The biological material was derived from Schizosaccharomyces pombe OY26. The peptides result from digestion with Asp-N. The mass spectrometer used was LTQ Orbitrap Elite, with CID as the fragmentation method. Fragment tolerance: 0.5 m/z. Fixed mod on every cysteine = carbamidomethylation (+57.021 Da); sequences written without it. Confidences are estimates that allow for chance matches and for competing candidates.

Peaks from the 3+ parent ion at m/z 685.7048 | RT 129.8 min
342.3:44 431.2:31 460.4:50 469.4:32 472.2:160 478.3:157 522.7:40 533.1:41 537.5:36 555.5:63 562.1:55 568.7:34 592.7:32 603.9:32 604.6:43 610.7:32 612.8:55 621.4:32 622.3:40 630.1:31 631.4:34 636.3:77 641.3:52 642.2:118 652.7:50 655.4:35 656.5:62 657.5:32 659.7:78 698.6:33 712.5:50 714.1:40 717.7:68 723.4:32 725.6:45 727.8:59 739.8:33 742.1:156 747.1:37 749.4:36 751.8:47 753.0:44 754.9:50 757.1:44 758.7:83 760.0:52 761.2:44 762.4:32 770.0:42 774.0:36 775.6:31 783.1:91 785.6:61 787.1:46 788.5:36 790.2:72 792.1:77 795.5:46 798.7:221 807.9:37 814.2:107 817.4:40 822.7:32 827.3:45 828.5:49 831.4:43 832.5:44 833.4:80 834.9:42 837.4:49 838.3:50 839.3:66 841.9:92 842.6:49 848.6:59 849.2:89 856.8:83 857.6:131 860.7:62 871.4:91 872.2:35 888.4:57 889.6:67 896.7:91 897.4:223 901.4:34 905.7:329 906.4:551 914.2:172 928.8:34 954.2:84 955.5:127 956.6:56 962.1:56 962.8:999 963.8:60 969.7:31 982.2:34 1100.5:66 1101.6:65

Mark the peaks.
831.4 (y7); 814.2 (y15^2); 857.6 (y16^2); 914.2 (y17^2); 342.3 (b3); 955.5 (b9); 478.3 (b9^2); 742.1 (b14^2); 798.7 (b15^2); 841.9 (b16^2); 906.4 (b17^2); 962.8 (b18^2); 833.4 (b16-NH3^2 or b16-H2O^2); 897.4 (b17-NH3^2 or b17-H2O^2); 956.6 (b9 iso1)

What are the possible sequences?
1) DILSERIGAPTAEEISQLL	99%

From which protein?
Probable importin subunit beta-4 (kap123, O60100), residues 610 to 628.

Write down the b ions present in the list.
b3, b9, b14, b15, b16, b17 and b18.

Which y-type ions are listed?
y7, y15, y16 and y17.

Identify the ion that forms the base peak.
m/z 962.8 = b18^2; the first 18 residues (DILSERIGAPTAEEISQL), charge 2+.